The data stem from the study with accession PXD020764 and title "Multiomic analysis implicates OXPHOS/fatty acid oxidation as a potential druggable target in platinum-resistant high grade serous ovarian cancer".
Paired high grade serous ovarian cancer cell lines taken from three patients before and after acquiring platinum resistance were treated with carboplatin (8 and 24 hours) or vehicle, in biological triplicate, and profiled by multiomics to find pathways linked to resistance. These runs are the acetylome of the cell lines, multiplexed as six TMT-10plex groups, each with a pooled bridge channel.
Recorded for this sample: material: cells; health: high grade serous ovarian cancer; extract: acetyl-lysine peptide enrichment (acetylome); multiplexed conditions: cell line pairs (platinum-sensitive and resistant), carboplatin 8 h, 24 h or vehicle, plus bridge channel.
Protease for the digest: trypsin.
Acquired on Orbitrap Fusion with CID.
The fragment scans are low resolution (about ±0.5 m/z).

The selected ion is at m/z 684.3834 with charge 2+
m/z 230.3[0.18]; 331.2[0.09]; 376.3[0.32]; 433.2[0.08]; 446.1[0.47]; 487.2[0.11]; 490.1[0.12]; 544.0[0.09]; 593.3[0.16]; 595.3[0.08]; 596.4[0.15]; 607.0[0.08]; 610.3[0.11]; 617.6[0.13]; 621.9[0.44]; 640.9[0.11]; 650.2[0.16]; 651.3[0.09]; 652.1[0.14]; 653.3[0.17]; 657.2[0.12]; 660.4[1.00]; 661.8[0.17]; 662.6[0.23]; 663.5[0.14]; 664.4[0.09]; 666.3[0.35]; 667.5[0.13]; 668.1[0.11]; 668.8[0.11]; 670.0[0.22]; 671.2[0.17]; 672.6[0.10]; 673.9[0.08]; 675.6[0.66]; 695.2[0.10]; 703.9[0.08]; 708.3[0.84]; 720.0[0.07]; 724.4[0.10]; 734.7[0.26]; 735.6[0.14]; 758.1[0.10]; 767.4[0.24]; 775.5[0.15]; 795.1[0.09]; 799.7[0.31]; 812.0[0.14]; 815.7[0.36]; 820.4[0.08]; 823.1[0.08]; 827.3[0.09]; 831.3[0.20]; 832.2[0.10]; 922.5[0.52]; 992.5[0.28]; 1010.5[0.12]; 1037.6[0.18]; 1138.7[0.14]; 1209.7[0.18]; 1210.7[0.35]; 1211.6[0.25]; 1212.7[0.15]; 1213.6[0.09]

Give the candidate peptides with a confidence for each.
[TMT6plex]-TDFDK[Acetyl]NK[TMT6plex], 0.99

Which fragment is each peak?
[(331.2, "b1"), (376.3, "y1"), (446.1, "b2"), (593.3, "b3"), (660.4, "y3"), (675.6, "parent-H2O(2+)"), (708.3, "b4"), (775.5, "y4"), (922.5, "y5"), (992.5, "b6"), (1037.6, "y6")]

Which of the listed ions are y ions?
y1, y3, y4, y5 and y6.

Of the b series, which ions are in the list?
b1, b2, b3, b4 and b6.